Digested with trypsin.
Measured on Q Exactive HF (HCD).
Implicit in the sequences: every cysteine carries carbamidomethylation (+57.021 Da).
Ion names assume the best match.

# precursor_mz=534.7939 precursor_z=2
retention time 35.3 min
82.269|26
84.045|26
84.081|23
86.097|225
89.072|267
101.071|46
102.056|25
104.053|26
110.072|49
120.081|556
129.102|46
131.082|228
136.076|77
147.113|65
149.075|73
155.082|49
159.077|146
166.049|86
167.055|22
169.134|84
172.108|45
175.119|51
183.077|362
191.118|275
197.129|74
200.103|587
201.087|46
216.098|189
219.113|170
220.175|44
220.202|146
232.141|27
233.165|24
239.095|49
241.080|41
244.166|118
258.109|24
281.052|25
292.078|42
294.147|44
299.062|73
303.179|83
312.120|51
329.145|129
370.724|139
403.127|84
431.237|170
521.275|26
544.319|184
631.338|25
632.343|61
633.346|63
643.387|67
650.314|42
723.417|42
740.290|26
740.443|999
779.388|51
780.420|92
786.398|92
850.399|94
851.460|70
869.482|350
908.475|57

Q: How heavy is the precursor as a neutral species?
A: In daltons, 1067.573, from (m/z − 1.00728) × 2.

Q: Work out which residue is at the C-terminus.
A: R, that is, arginine.

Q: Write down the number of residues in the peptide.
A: 10 residues long.

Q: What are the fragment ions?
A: y1 +R at 175.119, y2 +G at 232.141, y3 +A at 303.179, y4 +Q at 431.237, y5 +I at 544.319, y6 +V at 643.387, y7 +P at 740.443, y7^2 at 370.724, y8 +E at 869.482, b2 +AQ at 200.103, b3 +E at 329.145, y7-NH3 at 723.417, b2-NH3 at 183.077, b3-NH3 at 312.120, a2 at 172.108, PV-CO internal at 169.134, PV internal at 197.129, QE internal at 258.109, immonium E-H2O at 84.045, immonium L/I at 86.097, immonium Q at 101.071, immonium E at 102.056

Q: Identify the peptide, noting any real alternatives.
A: AQEPVIQAGR (prob. 99%)

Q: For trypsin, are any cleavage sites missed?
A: None were missed.

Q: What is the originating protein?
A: Rhea, isoform B (rhea, Q9VSL8), residues 1602 to 1611.